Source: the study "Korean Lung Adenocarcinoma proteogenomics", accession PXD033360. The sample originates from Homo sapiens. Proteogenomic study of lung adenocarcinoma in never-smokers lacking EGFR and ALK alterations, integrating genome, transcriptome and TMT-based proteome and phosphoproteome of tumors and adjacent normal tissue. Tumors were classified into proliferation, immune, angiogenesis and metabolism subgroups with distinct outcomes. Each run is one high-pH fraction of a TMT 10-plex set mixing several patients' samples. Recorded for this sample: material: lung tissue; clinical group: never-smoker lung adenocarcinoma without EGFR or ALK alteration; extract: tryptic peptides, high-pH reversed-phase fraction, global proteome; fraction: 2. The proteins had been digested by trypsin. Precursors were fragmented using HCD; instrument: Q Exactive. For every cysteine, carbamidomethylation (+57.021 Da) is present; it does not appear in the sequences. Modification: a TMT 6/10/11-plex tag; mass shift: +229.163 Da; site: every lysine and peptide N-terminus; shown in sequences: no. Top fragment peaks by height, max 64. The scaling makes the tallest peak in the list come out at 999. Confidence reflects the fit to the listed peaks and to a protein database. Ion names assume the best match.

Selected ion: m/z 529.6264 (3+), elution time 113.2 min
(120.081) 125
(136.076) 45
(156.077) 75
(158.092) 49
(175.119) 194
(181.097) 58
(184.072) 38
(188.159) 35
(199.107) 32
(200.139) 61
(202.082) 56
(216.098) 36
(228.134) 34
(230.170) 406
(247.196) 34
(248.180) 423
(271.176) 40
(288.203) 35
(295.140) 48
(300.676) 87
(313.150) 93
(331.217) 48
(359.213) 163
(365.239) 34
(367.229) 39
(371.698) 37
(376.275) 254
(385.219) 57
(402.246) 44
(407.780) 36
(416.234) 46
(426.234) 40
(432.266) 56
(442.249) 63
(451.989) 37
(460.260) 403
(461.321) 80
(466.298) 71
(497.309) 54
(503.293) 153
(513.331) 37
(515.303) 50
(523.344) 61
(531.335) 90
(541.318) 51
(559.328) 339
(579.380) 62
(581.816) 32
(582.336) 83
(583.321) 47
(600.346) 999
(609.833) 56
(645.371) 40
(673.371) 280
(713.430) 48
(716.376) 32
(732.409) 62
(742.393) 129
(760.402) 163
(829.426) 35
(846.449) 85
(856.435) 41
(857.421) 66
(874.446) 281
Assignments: {"y1+ +R": 175.119, "y2+ +L": 288.203, "y3+ +N": 402.246, "y4+ +T": 503.293, "y5+ +P": 600.346, "y5++": 300.676, "y6+ +I": 713.430, "b1+ +E": 359.213, "b2+ +T": 460.260, "b3+ +V": 559.328, "b4+ +N": 673.371, "b5+ +S": 760.402, "b6+ +N": 874.446, "y1-NH3+": 158.092, "y2-NH3+": 271.176, "y3-NH3+": 385.219, "y5-H2O+": 582.336, "y5-NH3+": 583.321, "b2-H2O+": 442.249, "b3-H2O+": 541.318, "b5-H2O+": 742.393, "b6-H2O+": 856.435, "b6-NH3+": 857.421, "a1+": 331.217, "a2+": 432.266, "a3+": 531.335, "a5+": 732.409, "a6+": 846.449, "internal-PT-H2O": 181.097, "internal-NS-H2O": 184.072, "internal-PT": 199.107, "internal-NI-CO": 200.139, "internal-NS": 202.082, "internal-TN": 216.098, "internal-NI": 228.134, "internal-PTN-H2O": 295.140, "internal-PTN": 313.150, "internal-NIPT": 426.234, "whole tag": 230.170}
Match: ETVNSNIPTNLR
Certainty: 99%
Modified residues: only the fixed ones | Error: -3.3 ppm | Protein: Fibrinogen beta chain (FGB, P02675)